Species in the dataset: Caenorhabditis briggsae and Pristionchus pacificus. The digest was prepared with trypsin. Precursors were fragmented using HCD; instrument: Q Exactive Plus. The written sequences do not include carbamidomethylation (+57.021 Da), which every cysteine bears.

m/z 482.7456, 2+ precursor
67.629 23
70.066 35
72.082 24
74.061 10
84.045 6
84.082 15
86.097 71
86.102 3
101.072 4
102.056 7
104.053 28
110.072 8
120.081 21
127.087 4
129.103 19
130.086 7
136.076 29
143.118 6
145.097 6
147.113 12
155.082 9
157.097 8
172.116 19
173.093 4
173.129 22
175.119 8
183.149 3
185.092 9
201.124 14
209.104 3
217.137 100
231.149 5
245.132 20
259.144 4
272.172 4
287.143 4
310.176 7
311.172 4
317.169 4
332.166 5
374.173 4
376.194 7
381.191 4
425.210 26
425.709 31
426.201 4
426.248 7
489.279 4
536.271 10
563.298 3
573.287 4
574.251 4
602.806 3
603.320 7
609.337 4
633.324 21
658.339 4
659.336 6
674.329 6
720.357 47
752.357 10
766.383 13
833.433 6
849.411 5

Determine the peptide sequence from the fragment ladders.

The uncharged mass of the precursor at m/z 482.7456 (2+) is 963.477 Da.

With water plus a proton (19.018) as the starting point, the y ladder from the C-terminus reads:
y1 147.113: +128.095 = K
y2 310.176: +163.063 = Y
y4 536.271: +226.095 = a mass that would fit E + P
y5 633.324: +97.053 = P
y6 720.357: +87.033 = S
y7 833.433: +113.076 = L/I
Whole peptide (MH+) minus the last y ion: 131.05 = M

b ladder, read from the N-terminal end, beginning with a proton (1.007):
b2 245.132: +244.125 = a mass that would fit F + P, or L/I + M
b3 332.166: +87.034 = S

Result: MLSP{226.095}YK, incomplete where a mass is shown. Mass does not tell L from I, so L stands for either.

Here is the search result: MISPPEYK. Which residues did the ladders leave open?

226.095: PE, 226.095 by calculation
Its calculated mass is 963.474 Da, and the precursor gives 963.477.

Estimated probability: 99%
Fragment matches: imm. P at 70.066, imm. E-18 at 84.045, imm. K-17 at 84.082, imm. L/I at 86.097, imm. E at 102.056, imm. M at 104.053, y1-18 at 129.103, y1-17 at 130.086, imm. Y at 136.076, y1 at 147.113, int SP-28 at 157.097, int IS-28 at 173.129, int SP at 185.092, int IS at 201.124, a2 at 217.137, b2 at 245.132, y2 at 310.176, y5(2+) at 317.169, b3 at 332.166, y4 at 536.271, y5 at 633.324, y6 at 720.357, y7 at 833.433